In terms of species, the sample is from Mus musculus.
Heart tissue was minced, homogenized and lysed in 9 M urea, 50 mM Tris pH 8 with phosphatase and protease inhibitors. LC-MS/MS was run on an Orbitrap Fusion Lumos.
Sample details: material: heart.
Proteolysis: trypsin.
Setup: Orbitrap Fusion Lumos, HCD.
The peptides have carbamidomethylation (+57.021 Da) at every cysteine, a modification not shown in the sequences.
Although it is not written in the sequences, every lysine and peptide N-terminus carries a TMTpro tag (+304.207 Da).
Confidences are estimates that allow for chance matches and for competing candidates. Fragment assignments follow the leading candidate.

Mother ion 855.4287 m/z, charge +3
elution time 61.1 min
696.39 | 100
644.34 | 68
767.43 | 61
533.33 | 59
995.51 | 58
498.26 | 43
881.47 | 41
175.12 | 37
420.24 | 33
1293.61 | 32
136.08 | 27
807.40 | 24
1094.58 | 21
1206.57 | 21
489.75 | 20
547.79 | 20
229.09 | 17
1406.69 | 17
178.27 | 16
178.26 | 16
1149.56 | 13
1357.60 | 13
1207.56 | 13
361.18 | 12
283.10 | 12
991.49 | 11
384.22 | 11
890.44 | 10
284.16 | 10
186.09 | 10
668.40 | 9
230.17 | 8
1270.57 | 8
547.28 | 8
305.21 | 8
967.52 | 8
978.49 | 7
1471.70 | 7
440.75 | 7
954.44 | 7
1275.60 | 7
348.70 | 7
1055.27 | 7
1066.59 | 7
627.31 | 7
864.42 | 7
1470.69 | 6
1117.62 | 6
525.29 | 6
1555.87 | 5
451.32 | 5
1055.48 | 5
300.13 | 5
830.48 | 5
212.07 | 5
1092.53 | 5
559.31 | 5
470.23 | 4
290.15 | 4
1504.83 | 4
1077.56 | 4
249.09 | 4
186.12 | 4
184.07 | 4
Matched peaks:
* 175.12 = y1 +R
* 290.15 = y2 +D
* 361.18 = y3 +A
* 644.34 = y6 +P(ox)GI
* 807.40 = y7 +Y
* 954.44 = y8 +M(ox)
* 1055.48 = y9 +T
* 1270.57 = y12 +GGT
* 1357.60 = y13 +S
* 1470.69 = y14 +L
* 420.24 = b1 +D
* 533.33 = b2 +L
* 696.39 = b3 +Y
* 767.43 = b4 +A
* 881.47 = b5 +N
* 995.51 = b6 +N
* 1094.58 = b7 +V
* 627.31 = y6-17
* 890.44 = y8-64
* 991.49 = y9-64
* 1092.53 = y10-64
* 1149.56 = y11-64
* 1206.57 = y12-64
* 1293.61 = y13-64
* 1406.69 = y14-64
* 978.49 = b6-17
* 1077.56 = b7-17
* 668.40 = a3
* 967.52 = a6
* 1066.59 = a7
* 186.09 = int AN
* 229.09 = int NN
* 249.09 = int TM(ox)
* 284.16 = int P(ox)GI
* 300.13 = int ANN
* 470.23 = int P(ox)GIAD
* 136.08 = imm. Y
* 305.21 = whole tag
* 1471.70 = y14 M+1
Peptide: DLYANNVLSGGTTM(ox)YP(ox)GIADR 45%
Neutral mass: 2563.264 Da